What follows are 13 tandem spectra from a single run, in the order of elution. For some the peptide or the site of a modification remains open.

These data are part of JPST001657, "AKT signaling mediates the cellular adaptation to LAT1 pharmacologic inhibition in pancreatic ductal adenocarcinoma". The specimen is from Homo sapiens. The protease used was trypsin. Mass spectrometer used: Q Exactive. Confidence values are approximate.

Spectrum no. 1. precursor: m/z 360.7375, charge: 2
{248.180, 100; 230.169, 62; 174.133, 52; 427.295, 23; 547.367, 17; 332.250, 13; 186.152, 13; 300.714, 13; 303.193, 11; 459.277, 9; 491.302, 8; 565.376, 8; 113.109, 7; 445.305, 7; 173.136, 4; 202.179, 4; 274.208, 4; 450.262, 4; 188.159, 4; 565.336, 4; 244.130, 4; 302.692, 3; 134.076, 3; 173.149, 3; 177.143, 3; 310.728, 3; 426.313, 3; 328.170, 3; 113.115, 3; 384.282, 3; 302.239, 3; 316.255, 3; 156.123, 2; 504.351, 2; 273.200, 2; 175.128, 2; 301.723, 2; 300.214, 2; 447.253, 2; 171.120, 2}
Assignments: no ion series assigned
Putative peptide: no reliable match
Measured neutral mass: 719.460 Da

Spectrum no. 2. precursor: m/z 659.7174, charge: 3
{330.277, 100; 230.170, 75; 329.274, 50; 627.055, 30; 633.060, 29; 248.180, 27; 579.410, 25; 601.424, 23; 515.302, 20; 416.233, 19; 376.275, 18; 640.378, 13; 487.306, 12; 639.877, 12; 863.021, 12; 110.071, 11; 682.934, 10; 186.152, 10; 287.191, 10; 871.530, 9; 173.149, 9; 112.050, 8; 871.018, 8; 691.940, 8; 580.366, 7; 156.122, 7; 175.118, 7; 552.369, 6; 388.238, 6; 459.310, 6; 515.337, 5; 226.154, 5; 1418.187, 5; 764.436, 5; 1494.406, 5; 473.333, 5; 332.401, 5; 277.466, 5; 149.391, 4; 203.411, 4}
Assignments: no ion series assigned
Putative peptide: no reliable match
Measured neutral mass: 1976.130 Da

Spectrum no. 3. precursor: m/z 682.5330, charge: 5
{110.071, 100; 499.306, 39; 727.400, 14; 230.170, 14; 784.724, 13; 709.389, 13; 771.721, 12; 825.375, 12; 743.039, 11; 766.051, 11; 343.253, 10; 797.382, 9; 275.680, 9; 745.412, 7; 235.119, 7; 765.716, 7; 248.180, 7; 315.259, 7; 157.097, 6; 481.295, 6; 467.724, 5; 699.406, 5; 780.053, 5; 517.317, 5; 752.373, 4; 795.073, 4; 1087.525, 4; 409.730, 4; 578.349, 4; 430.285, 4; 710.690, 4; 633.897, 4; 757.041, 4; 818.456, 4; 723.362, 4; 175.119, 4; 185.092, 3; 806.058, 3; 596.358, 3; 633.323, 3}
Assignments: no ion series assigned
Putative peptide: unidentified
Measured neutral mass: 3407.629 Da

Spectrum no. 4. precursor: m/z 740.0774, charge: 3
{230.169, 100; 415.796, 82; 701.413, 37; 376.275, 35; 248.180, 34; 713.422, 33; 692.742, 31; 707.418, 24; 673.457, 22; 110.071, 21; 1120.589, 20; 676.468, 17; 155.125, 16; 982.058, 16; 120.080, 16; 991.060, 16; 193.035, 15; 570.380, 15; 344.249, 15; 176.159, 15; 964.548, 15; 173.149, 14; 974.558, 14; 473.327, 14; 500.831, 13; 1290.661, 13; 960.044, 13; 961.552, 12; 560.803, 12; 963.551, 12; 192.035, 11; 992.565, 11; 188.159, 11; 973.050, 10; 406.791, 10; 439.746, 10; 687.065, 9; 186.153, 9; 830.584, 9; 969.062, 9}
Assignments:
376.275 → y_1
830.584 → y_3
415.796 → y_3²⁺
1120.589 → b_8
560.803 → b_8²⁺
500.831 → y_5-H3PO4²⁺
1290.661 → b_10-H3PO4
707.418 → parent-H3PO4³⁺
120.080 → imm. F
230.169 → cleaved tag
Putative peptide: [TMT6plex]-RGLNSSFETS[Phospho]PK[TMT6plex]K[TMT6plex] - 30% or something else - 70%
Measured neutral mass: 2217.210 Da

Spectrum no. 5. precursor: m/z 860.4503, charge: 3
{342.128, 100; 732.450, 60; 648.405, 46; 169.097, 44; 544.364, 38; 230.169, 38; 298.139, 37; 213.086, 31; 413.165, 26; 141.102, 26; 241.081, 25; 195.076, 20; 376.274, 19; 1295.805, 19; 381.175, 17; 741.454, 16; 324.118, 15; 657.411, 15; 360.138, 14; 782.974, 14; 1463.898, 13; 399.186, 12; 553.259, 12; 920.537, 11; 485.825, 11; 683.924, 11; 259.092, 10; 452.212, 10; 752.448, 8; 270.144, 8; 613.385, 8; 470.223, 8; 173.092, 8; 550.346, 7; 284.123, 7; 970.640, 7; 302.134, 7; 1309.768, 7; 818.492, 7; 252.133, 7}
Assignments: no ion series assigned
Putative peptide: unknown
Measured neutral mass: 2578.329 Da

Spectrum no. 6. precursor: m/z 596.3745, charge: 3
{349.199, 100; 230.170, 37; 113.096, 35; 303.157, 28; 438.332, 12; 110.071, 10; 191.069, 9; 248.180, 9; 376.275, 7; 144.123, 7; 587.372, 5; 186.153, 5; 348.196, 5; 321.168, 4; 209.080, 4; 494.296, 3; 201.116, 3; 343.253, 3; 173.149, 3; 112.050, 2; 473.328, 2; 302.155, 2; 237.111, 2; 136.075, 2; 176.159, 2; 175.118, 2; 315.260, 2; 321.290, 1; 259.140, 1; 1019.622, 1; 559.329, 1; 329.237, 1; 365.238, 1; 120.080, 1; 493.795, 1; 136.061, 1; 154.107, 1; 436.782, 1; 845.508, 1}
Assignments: no ion series assigned
Putative peptide: unassigned
Measured neutral mass: 1786.102 Da

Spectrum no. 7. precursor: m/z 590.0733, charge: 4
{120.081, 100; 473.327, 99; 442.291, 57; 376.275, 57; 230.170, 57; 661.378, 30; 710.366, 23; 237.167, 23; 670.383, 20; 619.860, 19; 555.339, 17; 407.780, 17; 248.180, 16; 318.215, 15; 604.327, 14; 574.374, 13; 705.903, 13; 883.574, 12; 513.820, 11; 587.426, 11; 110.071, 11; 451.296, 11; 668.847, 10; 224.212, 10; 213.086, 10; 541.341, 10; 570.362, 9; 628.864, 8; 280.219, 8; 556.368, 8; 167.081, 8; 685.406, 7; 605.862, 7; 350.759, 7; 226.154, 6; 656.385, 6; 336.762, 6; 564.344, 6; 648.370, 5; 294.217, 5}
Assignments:
376.275 → y_1
473.327 → y_2
237.167 → y_2²⁺
574.374 → y_3
587.426 → b_1
294.217 → b_1²⁺
350.759 → b_2²⁺
407.780 → b_3²⁺
604.327 → b_6²⁺
668.847 → b_7²⁺
556.368 → y_3-H2O
685.406 → y_4-NH3
883.574 → b_4-H3PO4
442.291 → b_4-H3PO4²⁺
555.339 → b_6-H3PO4²⁺
619.860 → b_7-H3PO4²⁺
670.383 → b_8-H3PO4²⁺
710.366 → b_8-H2O²⁺
705.903 → b_9-H3PO4²⁺
120.081 → imm. F
230.170 → cleaved tag
Putative peptide: [TMT6plex]-K[TMT6plex]LNS[Phospho]PEETAFQTPK[TMT6plex] - 99%
PTMs: a TMT 6/10/11-plex tag on the N-terminus, a TMT 6/10/11-plex tag on K1, phosphorylation on S4 and a TMT 6/10/11-plex tag on K14
Protein's organism: Homo sapiens
Measured neutral mass: 2356.264 Da
Order taken from the database: S4-E6, T8-Q11

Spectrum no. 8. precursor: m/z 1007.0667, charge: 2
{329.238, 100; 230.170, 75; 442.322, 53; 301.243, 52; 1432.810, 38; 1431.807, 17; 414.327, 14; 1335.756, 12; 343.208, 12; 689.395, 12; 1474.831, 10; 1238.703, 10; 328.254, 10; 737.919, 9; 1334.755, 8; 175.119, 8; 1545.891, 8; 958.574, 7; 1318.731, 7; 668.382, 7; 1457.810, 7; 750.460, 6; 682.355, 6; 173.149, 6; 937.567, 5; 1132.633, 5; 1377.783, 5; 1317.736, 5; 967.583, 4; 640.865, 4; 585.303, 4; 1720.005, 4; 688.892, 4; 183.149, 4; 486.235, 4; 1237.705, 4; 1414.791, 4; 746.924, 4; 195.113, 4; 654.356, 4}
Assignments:
175.119 → y_1
343.208 → y_3
329.238 → b_1
442.322 → b_2
688.892 → y_13-H3PO4²⁺
301.243 → a_1
414.327 → a_2
195.113 → internal PP
486.235 → internal PPAGY
585.303 → internal PPAGYV
230.170 → cleaved tag
Putative peptide: [TMT6plex]-VLPPPAGYVPIRT[Phospho]PAR - 90%
PTMs: a TMT 6/10/11-plex tag on the N-terminus and phosphorylation on T13
Protein's organism: Homo sapiens
Measured neutral mass: 2012.119 Da
Order taken from the database: P3-T13, P14-A15

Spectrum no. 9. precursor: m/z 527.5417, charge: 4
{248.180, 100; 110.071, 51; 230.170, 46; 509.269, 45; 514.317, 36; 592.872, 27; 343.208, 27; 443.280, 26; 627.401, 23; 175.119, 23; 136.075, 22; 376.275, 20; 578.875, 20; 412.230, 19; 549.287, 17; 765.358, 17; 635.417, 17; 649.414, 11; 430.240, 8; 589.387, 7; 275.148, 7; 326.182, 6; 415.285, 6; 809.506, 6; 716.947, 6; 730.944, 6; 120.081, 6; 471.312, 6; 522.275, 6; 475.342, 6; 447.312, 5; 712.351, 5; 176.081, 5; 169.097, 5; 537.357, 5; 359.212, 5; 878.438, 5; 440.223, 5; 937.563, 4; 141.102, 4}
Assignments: no ion series assigned
Putative peptide: not identified
Measured neutral mass: 2106.138 Da

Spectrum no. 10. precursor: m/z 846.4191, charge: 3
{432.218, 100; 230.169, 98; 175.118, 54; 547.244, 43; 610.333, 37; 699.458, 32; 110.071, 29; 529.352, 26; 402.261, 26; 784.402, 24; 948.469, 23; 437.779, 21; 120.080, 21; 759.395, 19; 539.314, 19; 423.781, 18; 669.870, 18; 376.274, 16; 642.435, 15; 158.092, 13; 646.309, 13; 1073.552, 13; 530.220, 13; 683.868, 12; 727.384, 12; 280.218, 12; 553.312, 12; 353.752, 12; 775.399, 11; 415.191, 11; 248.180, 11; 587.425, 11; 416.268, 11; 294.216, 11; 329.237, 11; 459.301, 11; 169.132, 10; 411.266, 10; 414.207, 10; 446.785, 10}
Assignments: no ion series assigned
Putative peptide: unidentified
Measured neutral mass: 2536.235 Da

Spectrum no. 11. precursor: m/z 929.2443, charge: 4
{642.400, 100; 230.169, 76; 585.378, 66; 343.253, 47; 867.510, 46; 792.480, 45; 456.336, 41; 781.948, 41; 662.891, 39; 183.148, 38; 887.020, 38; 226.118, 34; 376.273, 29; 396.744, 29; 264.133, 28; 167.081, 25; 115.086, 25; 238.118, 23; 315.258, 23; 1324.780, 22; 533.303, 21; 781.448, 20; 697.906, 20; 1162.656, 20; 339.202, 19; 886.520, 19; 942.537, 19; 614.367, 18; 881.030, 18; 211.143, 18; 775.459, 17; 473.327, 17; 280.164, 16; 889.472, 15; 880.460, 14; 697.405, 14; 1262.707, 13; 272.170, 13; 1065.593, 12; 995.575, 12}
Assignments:
272.170 → y_2
792.480 → y_7
396.744 → y_7²⁺
614.367 → y_11²⁺
1324.780 → y_12
662.891 → y_12²⁺
343.253 → b_1
456.336 → b_2
585.378 → b_3
642.400 → b_4
867.510 → b_6
995.575 → b_7
775.459 → y_7-NH3
697.405 → y_13-H3PO4²⁺
781.448 → y_15-H3PO4²⁺
886.520 → y_17-H3PO4²⁺
315.258 → a_1
183.148 → internal PL-CO
211.143 → internal PL
226.118 → internal PQ
339.202 → internal PLQ
533.303 → internal PPPQI
230.169 → cleaved tag
697.906 → y_13-H3PO4²⁺ M+1
887.020 → y_17-H3PO4²⁺ M+1
Putative peptide: [TMT6plex]-ILEGPQQSLSGS[Phospho]PLQPIPAS[Phospho]PPPQIPPGLRPR - 45% or [TMT6plex]-ILEGPQQS[Phospho]LSGSPLQPIPAS[Phospho]PPPQIPPGLRPR - 30% or [TMT6plex]-ILEGPQQSLS[Phospho]GSPLQPIPAS[Phospho]PPPQIPPGLRPR - 10%
Positional isomers that this scan does not fully resolve.
Protein's organism: Homo sapiens
Measured neutral mass: 3712.948 Da

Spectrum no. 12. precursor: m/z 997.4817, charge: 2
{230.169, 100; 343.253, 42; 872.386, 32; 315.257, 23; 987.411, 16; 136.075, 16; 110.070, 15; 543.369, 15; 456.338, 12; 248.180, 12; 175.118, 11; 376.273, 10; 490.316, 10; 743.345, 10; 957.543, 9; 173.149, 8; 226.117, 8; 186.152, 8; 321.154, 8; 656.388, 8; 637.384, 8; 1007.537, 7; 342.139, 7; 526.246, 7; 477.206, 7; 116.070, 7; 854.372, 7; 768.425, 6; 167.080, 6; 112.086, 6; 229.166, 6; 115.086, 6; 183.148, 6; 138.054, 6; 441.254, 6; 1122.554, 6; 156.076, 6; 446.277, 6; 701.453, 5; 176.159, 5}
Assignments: no ion series assigned
Putative peptide: unknown
Measured neutral mass: 1992.949 Da

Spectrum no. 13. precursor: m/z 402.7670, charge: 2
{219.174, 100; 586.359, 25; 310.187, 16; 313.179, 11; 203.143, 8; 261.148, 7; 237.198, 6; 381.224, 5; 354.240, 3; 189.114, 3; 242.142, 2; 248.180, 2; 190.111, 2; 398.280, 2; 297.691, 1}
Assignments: no ion series assigned
Putative peptide: unassigned
Measured neutral mass: 803.519 Da